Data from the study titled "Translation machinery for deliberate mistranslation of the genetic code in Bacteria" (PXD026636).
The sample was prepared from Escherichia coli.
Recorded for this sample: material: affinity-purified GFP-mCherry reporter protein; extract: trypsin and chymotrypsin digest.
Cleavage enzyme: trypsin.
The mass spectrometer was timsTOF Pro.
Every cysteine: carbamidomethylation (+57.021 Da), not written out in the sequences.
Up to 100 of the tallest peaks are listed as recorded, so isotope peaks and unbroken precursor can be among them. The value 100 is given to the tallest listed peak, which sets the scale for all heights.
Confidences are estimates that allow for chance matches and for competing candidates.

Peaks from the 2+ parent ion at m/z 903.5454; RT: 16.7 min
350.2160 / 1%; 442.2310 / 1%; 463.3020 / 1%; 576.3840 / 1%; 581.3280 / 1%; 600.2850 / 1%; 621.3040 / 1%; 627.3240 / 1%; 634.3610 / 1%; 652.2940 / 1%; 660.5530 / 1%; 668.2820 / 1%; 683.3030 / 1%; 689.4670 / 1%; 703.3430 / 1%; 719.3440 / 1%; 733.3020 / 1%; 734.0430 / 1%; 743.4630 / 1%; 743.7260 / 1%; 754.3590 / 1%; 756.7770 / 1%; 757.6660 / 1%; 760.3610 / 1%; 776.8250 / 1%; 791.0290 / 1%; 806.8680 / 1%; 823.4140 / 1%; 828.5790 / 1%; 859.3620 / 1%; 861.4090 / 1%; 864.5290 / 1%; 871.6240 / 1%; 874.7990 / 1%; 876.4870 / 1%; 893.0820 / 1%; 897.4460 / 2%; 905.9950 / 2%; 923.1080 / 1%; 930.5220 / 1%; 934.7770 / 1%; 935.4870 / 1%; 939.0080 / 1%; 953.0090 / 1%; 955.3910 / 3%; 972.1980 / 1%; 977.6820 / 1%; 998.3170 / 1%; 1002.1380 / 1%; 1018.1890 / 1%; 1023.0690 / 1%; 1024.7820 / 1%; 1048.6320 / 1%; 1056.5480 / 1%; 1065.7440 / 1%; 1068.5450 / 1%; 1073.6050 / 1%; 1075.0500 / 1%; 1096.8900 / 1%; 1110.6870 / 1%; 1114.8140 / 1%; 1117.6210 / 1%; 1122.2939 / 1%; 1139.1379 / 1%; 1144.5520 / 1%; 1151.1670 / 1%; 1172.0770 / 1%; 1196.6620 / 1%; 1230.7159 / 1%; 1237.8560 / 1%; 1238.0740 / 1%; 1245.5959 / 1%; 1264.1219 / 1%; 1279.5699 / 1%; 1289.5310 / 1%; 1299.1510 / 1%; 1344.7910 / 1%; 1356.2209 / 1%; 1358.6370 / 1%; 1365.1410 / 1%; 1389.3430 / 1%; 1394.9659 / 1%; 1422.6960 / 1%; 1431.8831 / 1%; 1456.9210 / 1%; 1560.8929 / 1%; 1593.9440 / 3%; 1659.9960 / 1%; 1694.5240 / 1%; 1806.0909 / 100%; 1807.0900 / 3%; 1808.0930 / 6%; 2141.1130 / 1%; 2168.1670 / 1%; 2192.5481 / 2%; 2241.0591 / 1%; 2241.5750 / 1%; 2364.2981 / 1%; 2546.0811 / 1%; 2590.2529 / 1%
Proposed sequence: VIHILIQLIEKEMVK [probable]
Mods: none | Chemical formula: C84H148N20O21S | Precursor mass error: -4.8 ppm | Matched intensity: 65% | Cleavages seen: 9 of 14 | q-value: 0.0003 | From protein: Phosphoheptose isomerase (gmhA, P63225) | Neutral mass: 1805.076 Da
Assignments: 634.3610 y5, 876.4870 y7, 1117.6210 y9, 1230.7159 y10, 1593.9440 y13, 350.2160 b3, 463.3020 b4, 576.3840 b5, 689.4670 b6, 1560.8929 b13, 1659.9960 b14, 1806.0909 p, 1807.0900 p isotope, 1808.0930 p 2nd isotope